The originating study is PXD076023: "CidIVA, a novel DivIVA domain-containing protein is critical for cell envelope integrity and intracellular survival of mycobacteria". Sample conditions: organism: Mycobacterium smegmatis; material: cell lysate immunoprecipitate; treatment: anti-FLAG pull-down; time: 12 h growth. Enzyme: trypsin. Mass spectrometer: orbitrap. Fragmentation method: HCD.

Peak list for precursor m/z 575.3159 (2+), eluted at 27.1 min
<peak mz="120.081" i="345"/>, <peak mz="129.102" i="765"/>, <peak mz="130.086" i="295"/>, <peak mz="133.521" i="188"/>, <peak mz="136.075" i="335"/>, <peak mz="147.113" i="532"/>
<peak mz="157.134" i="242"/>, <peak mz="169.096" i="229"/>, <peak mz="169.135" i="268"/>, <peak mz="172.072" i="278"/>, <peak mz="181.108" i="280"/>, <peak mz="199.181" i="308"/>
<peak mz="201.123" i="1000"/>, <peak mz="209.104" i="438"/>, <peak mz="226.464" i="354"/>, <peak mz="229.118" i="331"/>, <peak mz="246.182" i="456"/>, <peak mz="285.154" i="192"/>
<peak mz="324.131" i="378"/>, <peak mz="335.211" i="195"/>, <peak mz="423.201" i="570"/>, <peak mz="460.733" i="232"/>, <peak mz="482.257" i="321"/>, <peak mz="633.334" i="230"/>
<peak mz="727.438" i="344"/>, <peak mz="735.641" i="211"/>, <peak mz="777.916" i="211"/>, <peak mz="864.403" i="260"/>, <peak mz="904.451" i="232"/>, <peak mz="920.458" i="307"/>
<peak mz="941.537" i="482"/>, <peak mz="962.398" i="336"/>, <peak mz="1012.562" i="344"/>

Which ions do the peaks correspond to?
129.102: y1-H2O; 130.086: y1-NH3; 147.113: y1; 181.108: a2; 209.104: b2; 246.182: y2; 324.131: b3; 423.201: b4; 633.334: b6; 727.438: y7; 904.451: b9; 941.537: y9; 1012.562: y10

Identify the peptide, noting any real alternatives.
1. HADVPIVGDVK 99%

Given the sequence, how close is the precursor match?
m/z calculated: 575.3168. Resulting error: -1.5 ppm.

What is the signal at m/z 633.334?
Peak m/z 633.334 -> b6: the first 6 residues (HADVPI), charge 1+.